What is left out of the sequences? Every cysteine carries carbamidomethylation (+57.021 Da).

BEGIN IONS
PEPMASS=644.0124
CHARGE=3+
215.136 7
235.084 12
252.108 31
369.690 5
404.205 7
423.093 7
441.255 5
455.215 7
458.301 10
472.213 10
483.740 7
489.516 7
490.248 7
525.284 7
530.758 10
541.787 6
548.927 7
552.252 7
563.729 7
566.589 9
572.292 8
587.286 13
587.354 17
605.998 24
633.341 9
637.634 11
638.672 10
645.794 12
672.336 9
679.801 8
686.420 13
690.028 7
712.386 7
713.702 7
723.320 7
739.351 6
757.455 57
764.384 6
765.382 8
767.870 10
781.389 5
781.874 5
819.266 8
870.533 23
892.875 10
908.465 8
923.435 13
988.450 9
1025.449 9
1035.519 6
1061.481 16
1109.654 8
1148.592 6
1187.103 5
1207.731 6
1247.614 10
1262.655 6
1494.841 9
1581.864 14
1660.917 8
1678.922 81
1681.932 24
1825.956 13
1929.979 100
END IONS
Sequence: NHPSWTVTHLAVELGIR
Match probability: 0.99
PTMs: none
Chemical formula: C87H136N26O24
Source protein: 85/88 kDa calcium-independent phospholipase A2 (Pla2g6, P97819)
Protein's organism: Mus musculus
Observed mass: 1929.015 Da
Residues the ladder does not order: W5-T6, V7-T8, L14-R17
Peaks accounted for: y(4) = 458.301, y(5) = 587.354, y(6) = 686.420, y(7) = 757.455, y(8) = 870.533, y(11) = 1207.731, y(13) = 1494.841, y(14) = 1581.864, y(15) = 1678.922, y(16)³⁺ = 605.998, b(2) = 252.108, b(6) = 723.320, b(8) = 923.435, b(9)²⁺ = 530.758, b(10)²⁺ = 587.286, b(12)²⁺ = 672.336, y(15)-H2O = 1660.917, b(2)-NH3 = 235.084

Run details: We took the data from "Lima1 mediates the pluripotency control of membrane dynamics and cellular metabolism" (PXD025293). Species of origin: Mus musculus. Sample details: treatment: proximity-dependent biotinylation of Lima1 interactors; extract: anti-biotin antibody enrichment of biotinylated peptides. Protease used: trypsin. Measured on timsTOF Pro. The peak lists were processed by MaxQuant, which moves fragments of known charge to their 1+ m/z.